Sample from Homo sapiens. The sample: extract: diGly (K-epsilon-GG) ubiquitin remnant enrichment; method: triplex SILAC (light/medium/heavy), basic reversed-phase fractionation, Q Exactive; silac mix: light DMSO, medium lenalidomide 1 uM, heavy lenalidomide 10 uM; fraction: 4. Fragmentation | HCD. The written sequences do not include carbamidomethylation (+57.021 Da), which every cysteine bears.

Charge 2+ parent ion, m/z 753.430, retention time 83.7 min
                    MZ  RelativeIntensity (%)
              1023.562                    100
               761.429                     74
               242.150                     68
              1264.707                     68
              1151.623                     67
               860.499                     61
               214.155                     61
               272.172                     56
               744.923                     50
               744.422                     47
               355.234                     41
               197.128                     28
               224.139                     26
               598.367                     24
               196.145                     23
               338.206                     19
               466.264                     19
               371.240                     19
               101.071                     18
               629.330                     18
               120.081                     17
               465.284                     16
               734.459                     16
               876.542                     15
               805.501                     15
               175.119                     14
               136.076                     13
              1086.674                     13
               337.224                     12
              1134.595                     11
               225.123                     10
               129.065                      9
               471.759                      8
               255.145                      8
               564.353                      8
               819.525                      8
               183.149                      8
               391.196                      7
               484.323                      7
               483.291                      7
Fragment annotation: 101.071 a1 | 136.076 Y immonium | 175.119 y1 | 197.128 int. VP | 214.155 a2 | 224.139 b2-H2O | 225.123 b2-NH3 | 242.150 b2 | 255.145 y2-NH3 | 272.172 y2 | 337.224 b3-H2O | 338.206 b3-NH3 | 355.234 b3 | 371.240 y3 | 391.196 int. QYV | 465.284 b4-H2O | 466.264 b4-NH3 | 483.291 b4 | 484.323 y4 | 598.367 y5 | 629.330 b5-NH3 | 744.422 precursor-H2O 2+ | 744.923 precursor-H2O 2+ 13C | 761.429 y6 | 860.499 y7 | 1023.562 y8 | 1134.595 y9-NH3 | 1151.623 y9 | 1264.707 y10
Candidates, best first:
1) QLLQYVYNLVPR [secure]
PTMs: none
Molecular formula: C71H112N18O18
Calculated monoisotopic mass: 1504.8402 Da
Share of listed intensity explained: 87%
Backbone bonds with an ion: 10 of 11
Species: Homo sapiens
Stretches of unproven order: Q1-L2